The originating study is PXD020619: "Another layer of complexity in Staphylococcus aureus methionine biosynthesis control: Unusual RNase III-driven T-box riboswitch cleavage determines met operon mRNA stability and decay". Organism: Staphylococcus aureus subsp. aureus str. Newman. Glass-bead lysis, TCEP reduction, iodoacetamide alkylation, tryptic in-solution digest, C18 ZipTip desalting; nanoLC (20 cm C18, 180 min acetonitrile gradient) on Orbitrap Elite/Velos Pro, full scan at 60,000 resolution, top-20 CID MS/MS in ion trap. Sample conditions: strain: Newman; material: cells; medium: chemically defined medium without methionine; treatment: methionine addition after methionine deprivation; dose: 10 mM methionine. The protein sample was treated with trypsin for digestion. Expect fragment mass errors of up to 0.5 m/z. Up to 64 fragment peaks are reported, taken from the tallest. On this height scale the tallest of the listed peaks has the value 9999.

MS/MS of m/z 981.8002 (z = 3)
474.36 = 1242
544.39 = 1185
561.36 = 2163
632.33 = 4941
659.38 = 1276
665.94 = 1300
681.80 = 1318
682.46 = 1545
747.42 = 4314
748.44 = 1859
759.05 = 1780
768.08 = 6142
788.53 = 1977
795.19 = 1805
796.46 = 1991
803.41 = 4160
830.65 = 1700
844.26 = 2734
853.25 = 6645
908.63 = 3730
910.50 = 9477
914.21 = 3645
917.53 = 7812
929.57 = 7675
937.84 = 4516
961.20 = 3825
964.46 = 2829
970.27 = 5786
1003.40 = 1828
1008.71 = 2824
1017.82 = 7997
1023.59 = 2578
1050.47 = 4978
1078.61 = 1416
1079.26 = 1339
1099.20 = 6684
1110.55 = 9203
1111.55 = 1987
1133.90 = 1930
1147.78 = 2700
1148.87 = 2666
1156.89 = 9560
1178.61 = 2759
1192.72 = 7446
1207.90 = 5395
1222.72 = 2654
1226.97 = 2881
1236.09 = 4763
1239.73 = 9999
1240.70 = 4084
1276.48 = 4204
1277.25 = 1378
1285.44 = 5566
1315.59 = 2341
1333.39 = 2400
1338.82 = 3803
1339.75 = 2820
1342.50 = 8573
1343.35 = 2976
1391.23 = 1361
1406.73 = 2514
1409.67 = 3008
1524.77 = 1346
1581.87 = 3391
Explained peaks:
y4	474.36
y5 +S	561.36
y6 +A	632.33
y7 +D	747.42
y8 +Y	910.50
y9 +I	1023.59
y10 +S	1110.55
y11 +E	1239.73
y12 +V	1338.82
y13 +A	1409.67
y14 +D	1524.77
y15 +G	1581.87
y20++	1078.61
y22++ +EE	1207.90
y24++ +SK	1315.59
b6	659.38
b7 +E	788.53
b9 +FD	1050.47
b10 +K	1178.61
b12++ +AL	681.80
b14++ +GD	768.08
b15++ +A	803.41
b16++ +V	853.25
b17++ +E	917.53
b18++ +S	961.20
b19++ +I	1017.82
b20++ +Y	1099.20
b21++ +D	1156.89
b24++ +ASV	1285.44
b25++ +N	1342.50
b26+++ +K	937.84
y5-NH3	544.39
b14-H2O++	759.05
b17-H2O++	908.63
b19-H2O++	1008.71
b21-H2O++	1147.78
b25-H2O++	1333.39
b22+++ or b15-NH3++	795.19
y7 isotope	748.44
y10 isotope	1111.55
y11 isotope	1240.70
y12 isotope	1339.75
Proposed sequence: ADQSKEEFDKALGDAVESIYDASVNKN
Certainty: 99%
PTMs: none | Calculated monoisotopic mass: 2942.3781 Da | Precursor error: +0.2 ppm | Precursor neutral mass: 2942.379 Da